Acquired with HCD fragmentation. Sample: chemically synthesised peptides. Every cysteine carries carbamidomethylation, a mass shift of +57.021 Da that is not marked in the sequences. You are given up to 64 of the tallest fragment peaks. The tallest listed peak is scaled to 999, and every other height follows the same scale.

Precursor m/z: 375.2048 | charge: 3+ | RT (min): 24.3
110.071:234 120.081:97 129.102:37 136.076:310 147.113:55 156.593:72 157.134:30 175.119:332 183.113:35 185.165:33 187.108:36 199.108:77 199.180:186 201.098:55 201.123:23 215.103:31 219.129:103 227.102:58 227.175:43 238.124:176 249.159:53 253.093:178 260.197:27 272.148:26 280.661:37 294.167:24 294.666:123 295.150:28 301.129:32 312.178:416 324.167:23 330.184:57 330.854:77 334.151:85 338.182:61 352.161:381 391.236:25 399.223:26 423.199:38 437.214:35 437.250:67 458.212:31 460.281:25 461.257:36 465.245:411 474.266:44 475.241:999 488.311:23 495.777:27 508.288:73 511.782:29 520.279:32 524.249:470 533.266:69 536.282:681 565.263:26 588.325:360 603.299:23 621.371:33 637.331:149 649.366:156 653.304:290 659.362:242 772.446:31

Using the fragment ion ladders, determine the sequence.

The precursor m/z of 375.2048 at charge 3+ translates to a neutral mass of 1122.593 Da.

From the C-terminus, the y series, with water plus one proton (19.018) as its origin:
y1 175.119: +156.101 = R
y2 312.178: +137.059 = H
y3 475.241: +163.063 = Y
y4 588.325: +113.084 = L/I
y5 659.362: +71.037 = A
y6 772.446: +113.084 = L/I
From the last y ion to the intact peptide (MH+): 351.15 = residues not identified by this step

b ions: N-terminus first, starting mass one proton (1.007):
b2 253.093: +252.086 = possibly D + H (order not shown)
b3 352.161: +99.068 = V
b4 465.245: +113.084 = L/I
b5 536.282: +71.037 = A
b6 649.366: +113.084 = L/I
Interval from the last b ion to the full peptide (MH+ less H2O): 456.22 = residues not identified by this step

What the steps support is [252.086]VLALYHR; they leave the rest open. Any L could be I.

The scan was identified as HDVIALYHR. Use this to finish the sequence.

The gap of 252.086 is HD, calculated 252.086.
Total: 1122.593 Da calculated, 1122.593 Da from the precursor.

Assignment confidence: 99%
Peak assignments: 110.071 = H immonium, 136.076 = Y immonium, 156.593 = y2 2+, 175.119 = y1, 187.108 = internal-DV-CO, 215.103 = internal-DV, 238.124 = y3 2+, 253.093 = b2, 294.167 = y2-H2O, 294.666 = y4 2+, 295.150 = y2-NH3, 301.129 = internal-YH, 312.178 = y2, 324.167 = a3, 330.184 = y5 2+, 334.151 = b3-H2O, 352.161 = b3, 399.223 = internal-DVIA, 437.250 = a4, 458.212 = y3-NH3, 465.245 = b4, 475.241 = y3, 508.288 = a5, 536.282 = b5, 588.325 = y4, 621.371 = a6, 649.366 = b6, 659.362 = y5, 772.446 = y6